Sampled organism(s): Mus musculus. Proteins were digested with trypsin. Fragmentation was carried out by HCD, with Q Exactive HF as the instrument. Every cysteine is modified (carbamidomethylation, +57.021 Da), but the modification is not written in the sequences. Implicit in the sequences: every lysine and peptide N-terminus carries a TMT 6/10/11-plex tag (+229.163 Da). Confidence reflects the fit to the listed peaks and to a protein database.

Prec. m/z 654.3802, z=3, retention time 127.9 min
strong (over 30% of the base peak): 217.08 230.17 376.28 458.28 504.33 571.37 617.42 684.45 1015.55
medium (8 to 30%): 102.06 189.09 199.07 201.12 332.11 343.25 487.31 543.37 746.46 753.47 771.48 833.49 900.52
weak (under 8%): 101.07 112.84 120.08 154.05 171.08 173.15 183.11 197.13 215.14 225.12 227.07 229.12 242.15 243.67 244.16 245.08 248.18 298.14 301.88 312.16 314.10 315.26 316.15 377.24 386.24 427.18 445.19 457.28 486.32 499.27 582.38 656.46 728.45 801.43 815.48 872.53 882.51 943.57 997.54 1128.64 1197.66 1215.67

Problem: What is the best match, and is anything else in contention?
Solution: LDIISEDISELQK (very strong)

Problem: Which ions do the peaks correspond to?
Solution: Q immonium at 101.07 | E immonium at 102.06 | int IS-H2O at 183.11 | int SE-CO at 189.09 | int SE-H2O at 199.07 | int IS at 201.12 | int SE at 217.08 | int ED-H2O at 227.07 | int DI at 229.12 | whole tag at 230.17 | int LQ at 242.15 | y2-NH3++ at 244.16 | int ED at 245.08 | int DIS-H2O at 298.14 | int SED-H2O at 314.10 | a1+ at 315.26 | int DIS at 316.15 | int SED at 332.11 | b1+ at 343.25 | y1+ at 376.28 | int ISED at 445.19 | b2+ at 458.28 | y2-H2O+ at 486.32 | y2-NH3+ at 487.31 | y2+ at 504.33 | a3+ at 543.37 | b3+ at 571.37 | y3+ at 617.42 | a4+ at 656.46 | b4+ at 684.45 | y4-H2O+ at 728.45 | y4+ at 746.46 | b5-H2O+ at 753.47 | b5+ at 771.48 | y12-NH3++ at 801.43 | y5-H2O+ at 815.48 | y5+ at 833.49 | a6+ at 872.53 | b6-H2O+ at 882.51 | b6+ at 900.52 | b7-H2O+ at 997.54 | b7+ at 1015.55 | b8+ at 1128.64 | b9-H2O+ at 1197.66 | b9+ at 1215.67

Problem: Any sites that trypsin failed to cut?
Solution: No, none.